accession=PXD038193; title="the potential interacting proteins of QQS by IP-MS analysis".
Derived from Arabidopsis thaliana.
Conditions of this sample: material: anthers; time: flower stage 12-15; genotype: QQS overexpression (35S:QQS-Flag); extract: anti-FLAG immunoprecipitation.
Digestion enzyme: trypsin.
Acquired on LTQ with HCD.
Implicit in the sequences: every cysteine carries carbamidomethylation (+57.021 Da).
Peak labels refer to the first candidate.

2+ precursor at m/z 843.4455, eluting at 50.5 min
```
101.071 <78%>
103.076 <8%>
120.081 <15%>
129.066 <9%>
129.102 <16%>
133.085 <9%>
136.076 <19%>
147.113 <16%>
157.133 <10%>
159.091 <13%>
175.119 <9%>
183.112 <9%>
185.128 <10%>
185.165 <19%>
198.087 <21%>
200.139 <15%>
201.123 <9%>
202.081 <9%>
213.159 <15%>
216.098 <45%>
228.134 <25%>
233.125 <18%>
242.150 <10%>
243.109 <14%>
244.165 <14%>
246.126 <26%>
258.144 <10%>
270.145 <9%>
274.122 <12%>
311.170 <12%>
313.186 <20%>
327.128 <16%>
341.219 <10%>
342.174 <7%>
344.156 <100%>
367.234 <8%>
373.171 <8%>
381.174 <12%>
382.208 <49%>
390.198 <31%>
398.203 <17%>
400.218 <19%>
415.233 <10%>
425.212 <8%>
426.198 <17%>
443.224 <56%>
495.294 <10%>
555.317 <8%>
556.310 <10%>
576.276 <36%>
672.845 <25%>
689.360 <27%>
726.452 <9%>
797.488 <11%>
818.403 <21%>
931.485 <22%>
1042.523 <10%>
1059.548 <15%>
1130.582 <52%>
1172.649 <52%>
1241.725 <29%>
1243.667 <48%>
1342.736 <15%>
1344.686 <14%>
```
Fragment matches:
- 147.113: y1
- 390.198: y3
- 576.276: y4
- 689.360: y5
- 818.403: y6
- 931.485: y7
- 1059.548: y8
- 1130.582: y9
- 1243.667: y10
- 1342.736: y11
- 216.098: b2
- 344.156: b3
- 443.224: b4
- 556.310: b5
- 129.102: y1-H2O
- 258.144: y2-H2O
- 373.171: y3-NH3
- 1042.523: y8-NH3
- 198.087: b2-H2O
- 327.128: b3-NH3
- 425.212: b4-H2O
- 426.198: b4-NH3
- 157.133: int(IA-CO)
- 185.128: int(IA)
- 185.165: int(VI-CO)
- 200.139: int(QV-CO)
- 213.159: int(VI)
- 228.134: int(QV)
- 242.150: int(QL)
- 243.109: int(NQ)
- 313.186: int(IAQ)
- 341.219: int(QVI)
- 342.174: int(NQV)
- 101.071: Q immonium
- 159.091: W immonium
First choice: TNQVIAQLELWNEK
Probability: 0.99
Next best: none in contention
Modified residues: none
Formula: C75H120N20O24
Precursor mass error: -1.2 ppm
Share of listed intensity explained: 65%
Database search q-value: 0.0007
Termini: one end was not made by the enzyme
Stretches of unproven order: T1-N2, N12-E13